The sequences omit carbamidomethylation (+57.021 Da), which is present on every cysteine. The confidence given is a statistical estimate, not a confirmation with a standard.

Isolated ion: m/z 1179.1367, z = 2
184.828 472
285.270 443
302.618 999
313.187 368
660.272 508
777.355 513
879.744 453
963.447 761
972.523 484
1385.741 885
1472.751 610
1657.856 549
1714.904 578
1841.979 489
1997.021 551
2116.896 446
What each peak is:
mz,ion
777.355,y7
963.447,y8 +W
1385.741,y12
1472.751,y13 +S
1657.856,y15 +GK
1714.904,y16 +G
972.523,b10
1997.021,b19
313.187,internal KSP
Possible peptides:
- SVTLELGGKSPLVIWDDADLTK (confidence 0.90)
Chemical formula: C106H173N25O35 | Theoretical neutral mass: 2356.2526 Da | Error: +2.7 ppm | Matched intensity: 58% | Backbone bonds with an ion: 7 of 21 | Taxon: Aspergillus brasiliensis | Observed mass: 2356.259 Da | Order not shown by the fragments: S1-L6, G8-K9, P11-I14, D16-D19, L20-K22

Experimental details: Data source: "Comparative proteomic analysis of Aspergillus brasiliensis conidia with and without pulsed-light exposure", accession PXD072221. The biological source of the sample is Aspergillus brasiliensis CBS 101740. The sample: strain: CBS 101740; material: conidia; treatment: untreated control; dose: 0 J/cm2. The digesting enzyme was trypsin. The mass spectrometer was Q Exactive HF.